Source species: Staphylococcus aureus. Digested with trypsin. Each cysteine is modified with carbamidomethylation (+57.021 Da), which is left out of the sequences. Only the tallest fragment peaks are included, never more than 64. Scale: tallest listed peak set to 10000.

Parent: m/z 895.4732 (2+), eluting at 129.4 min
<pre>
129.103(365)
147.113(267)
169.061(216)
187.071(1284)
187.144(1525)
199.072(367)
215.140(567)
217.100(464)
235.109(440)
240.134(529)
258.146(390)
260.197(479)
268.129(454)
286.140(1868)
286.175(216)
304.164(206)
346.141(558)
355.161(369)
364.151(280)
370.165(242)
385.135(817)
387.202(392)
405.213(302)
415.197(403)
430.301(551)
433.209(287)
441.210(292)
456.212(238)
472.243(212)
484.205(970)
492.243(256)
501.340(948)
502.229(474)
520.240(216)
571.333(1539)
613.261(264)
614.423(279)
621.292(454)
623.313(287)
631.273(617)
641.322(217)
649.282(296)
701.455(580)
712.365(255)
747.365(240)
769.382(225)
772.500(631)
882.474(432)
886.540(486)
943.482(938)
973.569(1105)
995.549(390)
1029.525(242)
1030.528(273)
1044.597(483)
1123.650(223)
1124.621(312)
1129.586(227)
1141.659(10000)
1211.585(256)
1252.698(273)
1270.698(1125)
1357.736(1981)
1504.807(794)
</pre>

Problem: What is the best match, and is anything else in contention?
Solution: EGVFSEPASNASIAGLIK (confidence 0.99)

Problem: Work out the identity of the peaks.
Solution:
y1+	147.113
y2+	260.197
y4+	430.301
y5+	501.340
y6+	614.423
y7+	701.455
y8+	772.500
y9+	886.540
y10+	973.569
y11+	1044.597
y12+	1141.659
y12++	571.333
y13+	1270.698
y14+	1357.736
y15+	1504.807
b2+	187.071
b3+	286.140
b4+	433.209
b5+	520.240
b6+	649.282
y1-H2O+	129.103
y12-H2O+	1123.650
y12-NH3+	1124.621
y13-H2O+	1252.698
b2-H2O+	169.061
b3-H2O+	268.129
b4-H2O+	415.197
b5-H2O+	502.229
b6-H2O+	631.273
a3+	258.146
a4+	405.213
a5+	492.243
a6+	621.292
internal FS-H2O	217.100
internal FS	235.109
internal GVF	304.164
internal FSE-H2O	346.141
internal FSE	364.151
internal PASNA	441.210

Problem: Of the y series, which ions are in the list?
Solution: y1, y2, y4, y5, y6, y7, y8, y9, y10, y11, y12, y13, y14 and y15.

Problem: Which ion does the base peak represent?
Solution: m/z 1141.659 is labelled y12+, which refers to the last 12 residues (PASNASIAGLIK), charge 1+.

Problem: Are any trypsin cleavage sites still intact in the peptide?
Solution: None.

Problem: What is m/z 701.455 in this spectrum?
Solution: m/z 701.455 is labelled y7+, which refers to the last 7 residues (SIAGLIK), charge 1+.